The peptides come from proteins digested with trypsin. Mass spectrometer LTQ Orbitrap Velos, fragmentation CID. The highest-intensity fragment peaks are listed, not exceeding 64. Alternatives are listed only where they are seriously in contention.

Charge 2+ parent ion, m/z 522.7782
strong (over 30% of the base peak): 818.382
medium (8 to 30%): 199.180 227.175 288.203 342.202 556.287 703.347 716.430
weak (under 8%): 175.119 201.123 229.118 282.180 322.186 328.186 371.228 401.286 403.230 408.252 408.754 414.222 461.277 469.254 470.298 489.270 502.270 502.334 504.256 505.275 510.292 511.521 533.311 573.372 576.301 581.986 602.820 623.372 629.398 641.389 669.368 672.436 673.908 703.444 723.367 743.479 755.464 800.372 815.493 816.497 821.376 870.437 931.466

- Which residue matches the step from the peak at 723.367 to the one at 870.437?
  They sit 147.070 apart, and that matches phenylalanine (F) (residue mass 147.068).

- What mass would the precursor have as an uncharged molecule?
  1043.542 Da [(m/z − 1.00728) × 2].

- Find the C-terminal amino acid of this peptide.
  Arginine [R].

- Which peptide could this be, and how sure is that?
  IIDFSFFR
How sure: 99%

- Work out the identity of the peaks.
  175.119  y(1)
199.180  a(2)
201.123  ID-CO internal
227.175  b(2)
229.118  ID internal
322.186  y(2)
342.202  b(3)
461.277  a(4)
469.254  y(3)
489.270  b(4)
556.287  y(4)
576.301  b(5)
723.367  b(6)
800.372  y(6)-H2O
818.382  y(6)
870.437  b(7)
931.466  y(7)

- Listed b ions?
  b2, b3, b4, b5, b6 and b7.

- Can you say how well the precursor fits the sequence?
  m/z (calc) = 522.7793; error = -2.1 ppm.

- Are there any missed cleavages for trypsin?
  No missed sites.

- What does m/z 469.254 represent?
  You are looking at y(3) at m/z 469.254, which corresponds to the last 3 residues (FFR), charge 1+.